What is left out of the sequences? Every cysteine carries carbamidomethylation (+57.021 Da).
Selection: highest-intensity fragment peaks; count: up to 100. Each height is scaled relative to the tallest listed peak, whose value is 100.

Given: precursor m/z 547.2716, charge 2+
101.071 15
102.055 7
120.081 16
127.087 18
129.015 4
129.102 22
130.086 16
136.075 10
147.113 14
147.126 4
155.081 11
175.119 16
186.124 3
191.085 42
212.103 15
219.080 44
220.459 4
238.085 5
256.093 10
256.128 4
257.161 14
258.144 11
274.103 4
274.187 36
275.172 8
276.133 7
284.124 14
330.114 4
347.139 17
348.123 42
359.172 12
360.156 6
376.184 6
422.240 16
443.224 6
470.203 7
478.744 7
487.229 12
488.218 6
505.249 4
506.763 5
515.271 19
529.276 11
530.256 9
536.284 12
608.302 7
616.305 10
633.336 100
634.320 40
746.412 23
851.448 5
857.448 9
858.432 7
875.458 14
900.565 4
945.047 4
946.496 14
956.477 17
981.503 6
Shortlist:
  M(ox)AQ(deam)IPNFQK [confident]
Molecular formula: C48H76N12O15S
Source protein: Rotenone-insensitive NADH-ubiquinone oxidoreductase, mitochondrial (NDI1, P32340)
Location: 410-418
Taxon: Saccharomyces cerevisiae
Neutral mass: 1092.529 Da
Residues the ladder does not order: none
Identified fragments: 101.071 (imm(Q)); 120.081 (imm(F)); 129.102 (y1-18); 130.086 (y1-17); 147.113 (y1); 155.081 (b2-64); 191.085 (a2); 212.103 (internal PN); 219.080 (b2); 257.161 (y2-18); 258.144 (y2-17); 275.172 (y2); 276.133 (internal FQ); 284.124 (b3-64); 330.114 (b3-18); 348.123 (b3); 359.172 (internal PNF); 422.240 (y3); 487.229 (internal PNFQ); 515.271 (precursor-64^2+); 536.284 (y4); 608.302 (b6-64); 616.305 (y5-17); 633.336 (y5); 746.412 (y6); 858.432 (y7-17); 875.458 (y7); 946.496 (y8)

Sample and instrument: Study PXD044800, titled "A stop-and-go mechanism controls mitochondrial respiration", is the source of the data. Source species: Saccharomyces cerevisiae. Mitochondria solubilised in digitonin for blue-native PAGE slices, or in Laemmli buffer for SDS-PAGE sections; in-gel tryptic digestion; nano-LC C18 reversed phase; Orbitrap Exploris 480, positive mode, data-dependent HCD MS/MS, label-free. Experimental condition: material: mitochondria. The peptides come from proteins digested with trypsin. Instrument = Orbitrap Exploris 480.